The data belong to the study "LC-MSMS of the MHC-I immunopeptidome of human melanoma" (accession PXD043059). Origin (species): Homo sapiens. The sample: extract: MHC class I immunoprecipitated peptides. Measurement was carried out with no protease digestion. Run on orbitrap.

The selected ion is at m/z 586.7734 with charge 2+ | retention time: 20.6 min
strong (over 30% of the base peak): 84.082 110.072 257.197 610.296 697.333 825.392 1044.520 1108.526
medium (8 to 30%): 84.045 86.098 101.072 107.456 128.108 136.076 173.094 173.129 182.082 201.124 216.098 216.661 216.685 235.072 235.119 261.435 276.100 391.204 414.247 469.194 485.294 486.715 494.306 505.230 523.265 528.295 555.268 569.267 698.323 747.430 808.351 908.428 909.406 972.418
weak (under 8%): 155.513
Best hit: VTM[Oxidation]QSGRQSY - 0.99
Chemical formula: C47H77N15O18S
Explained intensity: 35%
Protein match: Zinc finger protein 410 (ZNF410, Q86VK4)
Taxon: Homo sapiens
Observed mass: 1171.532 Da
Matched peaks: 825.392 is y7, 697.333 is y6, 610.296 is y5, 173.129 is a2, 972.418 is y8, 182.082 is y1, 808.351 is y7-NH3, 908.428 is y8-CH4SO, 486.715 is y8++, 136.076 is immonium Y, 201.124 is b2, 84.045 is immonium Q-NH3, 101.072 is immonium Q